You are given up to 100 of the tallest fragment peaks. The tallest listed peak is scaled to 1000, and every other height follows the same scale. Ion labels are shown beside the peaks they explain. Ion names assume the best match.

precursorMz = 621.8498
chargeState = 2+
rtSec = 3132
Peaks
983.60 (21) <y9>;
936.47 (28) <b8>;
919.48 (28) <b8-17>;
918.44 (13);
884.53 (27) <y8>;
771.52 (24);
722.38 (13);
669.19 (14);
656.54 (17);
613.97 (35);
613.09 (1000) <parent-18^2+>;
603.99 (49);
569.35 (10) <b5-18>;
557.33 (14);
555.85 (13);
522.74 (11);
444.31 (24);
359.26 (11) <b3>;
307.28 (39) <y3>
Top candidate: QMVIDVLHPGK[Label:13C(6)]
Confidence: confident
Modifications: a heavy SILAC label on K11 | Molecular formula: C49[13C]6H93N15O15S | Precursor mass error: -3.8 ppm | Matched intensity: 84% | Cleavages seen: 3 of 10 | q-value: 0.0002 | Protein: Small ribosomal subunit protein eS24 (Rps24, P62849) | Protein positions: 22-32 | Precursor neutral mass: 1241.685 Da | Order not shown by the fragments: Q1-M2, I4-H8, P9-K11

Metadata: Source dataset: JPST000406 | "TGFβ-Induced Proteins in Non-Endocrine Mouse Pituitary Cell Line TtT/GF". In terms of species, the sample is from Mus musculus. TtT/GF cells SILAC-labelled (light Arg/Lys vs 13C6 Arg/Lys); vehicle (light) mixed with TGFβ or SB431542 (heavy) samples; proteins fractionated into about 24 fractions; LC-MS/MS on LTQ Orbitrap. Peptides were generated by digestion with trypsin. Mass spectrometer: LTQ Orbitrap. Fragment masses are of low resolution, good to about 0.5 m/z.